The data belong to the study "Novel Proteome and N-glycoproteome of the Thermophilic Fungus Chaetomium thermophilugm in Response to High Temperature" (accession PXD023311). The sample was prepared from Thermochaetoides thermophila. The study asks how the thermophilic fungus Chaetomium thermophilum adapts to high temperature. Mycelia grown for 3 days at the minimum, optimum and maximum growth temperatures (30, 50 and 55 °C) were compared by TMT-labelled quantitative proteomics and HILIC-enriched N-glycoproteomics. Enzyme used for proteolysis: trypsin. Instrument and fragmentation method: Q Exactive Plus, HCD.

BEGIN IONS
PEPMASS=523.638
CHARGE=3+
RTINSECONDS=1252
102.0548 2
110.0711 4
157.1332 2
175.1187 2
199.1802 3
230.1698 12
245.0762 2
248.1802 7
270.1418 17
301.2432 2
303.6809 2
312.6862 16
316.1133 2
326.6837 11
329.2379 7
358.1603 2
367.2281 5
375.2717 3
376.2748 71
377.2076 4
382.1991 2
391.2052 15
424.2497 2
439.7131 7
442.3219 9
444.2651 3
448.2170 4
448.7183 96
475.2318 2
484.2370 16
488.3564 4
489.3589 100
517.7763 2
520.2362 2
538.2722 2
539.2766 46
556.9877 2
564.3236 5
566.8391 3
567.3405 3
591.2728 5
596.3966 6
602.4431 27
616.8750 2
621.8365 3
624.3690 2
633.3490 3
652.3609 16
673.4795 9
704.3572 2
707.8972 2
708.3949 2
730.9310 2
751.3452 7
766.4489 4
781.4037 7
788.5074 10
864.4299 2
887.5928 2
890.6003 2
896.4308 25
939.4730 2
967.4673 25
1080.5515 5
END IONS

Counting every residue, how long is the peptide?
10 residues long.

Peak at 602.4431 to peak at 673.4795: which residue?
Measured gap 71.0364 versus residue mass 71.0371: a match to alanine (A).

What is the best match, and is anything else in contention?
1. (tmt)-HGDIEDALLK(tmt) - 99%

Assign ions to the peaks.
102.0548 (immonium E), 110.0711 (immonium H), 230.1698 (tag ion), 245.0762 (internal ED), 270.1418 (b3^2+), 316.1133 (internal EDA), 326.6837 (b4^2+), 358.1603 (internal DIE), 367.2281 (b1), 376.2748 (y1), 382.1991 (b5-18^2+), 391.2052 (b5^2+), 424.2497 (b2), 439.7131 (b6-18^2+), 448.7183 (b6^2+), 475.2318 (b7-18^2+), 484.2370 (b7^2+), 489.3589 (y2), 539.2766 (b3), 564.3236 (y8-18^2+), 602.4431 (y3), 624.3690 (a4), 652.3609 (b4), 673.4795 (y4), 781.4037 (b5), 788.5074 (y5), 896.4308 (b6), 939.4730 (a7), 967.4673 (b7), 1080.5515 (b8)

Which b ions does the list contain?
b1, b2, b3, b4, b5, b6, b7 and b8.